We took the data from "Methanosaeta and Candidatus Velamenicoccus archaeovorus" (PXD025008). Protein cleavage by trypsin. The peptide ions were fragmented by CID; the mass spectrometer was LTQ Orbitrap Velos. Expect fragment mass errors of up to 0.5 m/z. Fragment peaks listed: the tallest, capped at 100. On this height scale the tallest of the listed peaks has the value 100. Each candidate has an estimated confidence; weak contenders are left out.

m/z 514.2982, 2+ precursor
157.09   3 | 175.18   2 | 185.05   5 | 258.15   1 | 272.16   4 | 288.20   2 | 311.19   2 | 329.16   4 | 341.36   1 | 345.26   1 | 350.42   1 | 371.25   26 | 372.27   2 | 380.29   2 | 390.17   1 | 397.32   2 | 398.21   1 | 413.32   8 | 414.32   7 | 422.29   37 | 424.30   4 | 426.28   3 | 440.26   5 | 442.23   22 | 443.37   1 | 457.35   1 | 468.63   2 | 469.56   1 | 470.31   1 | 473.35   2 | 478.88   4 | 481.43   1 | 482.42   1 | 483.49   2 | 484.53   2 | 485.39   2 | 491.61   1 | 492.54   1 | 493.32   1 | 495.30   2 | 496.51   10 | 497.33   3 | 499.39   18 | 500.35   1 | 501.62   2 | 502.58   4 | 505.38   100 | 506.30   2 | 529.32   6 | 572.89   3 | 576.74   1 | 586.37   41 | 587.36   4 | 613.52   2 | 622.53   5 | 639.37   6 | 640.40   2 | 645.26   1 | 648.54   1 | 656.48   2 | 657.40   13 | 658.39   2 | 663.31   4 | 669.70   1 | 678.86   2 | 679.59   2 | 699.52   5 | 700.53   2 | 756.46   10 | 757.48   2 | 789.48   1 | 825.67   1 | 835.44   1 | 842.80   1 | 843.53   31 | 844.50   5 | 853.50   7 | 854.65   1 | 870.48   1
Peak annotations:
| m/z | ion |
|---|---|
| 157.09 | y1-H2O |
| 175.18 | y1 |
| 272.16 | y2 |
| 371.25 | y3 |
| 372.27 | y3 isotope |
| 424.30 | y4-H2O |
| 442.23 | y4 |
| 443.37 | y4 isotope |
| 499.39 | y5 |
| 500.35 | y5 isotope |
| 505.38 | prec-H2O++ |
| 529.32 | b5 |
| 586.37 | b6 |
| 587.36 | b6 isotope |
| 639.37 | b7-H2O |
| 657.40 | b7 |
| 658.39 | b7 isotope |
| 756.46 | b8 |
| 757.48 | b8 isotope |
| 853.50 | b9 |
| 854.65 | b9 isotope |
Best match: GTEIKGAVPR
Confidence: 98%
Modified residues: none | Calculated monoisotopic mass: 1026.5822 Da | Precursor error: -0.3 ppm | Backbone bonds with an ion: 5 of 9 | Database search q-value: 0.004 | Order not fixed by the main ion series: G1-K5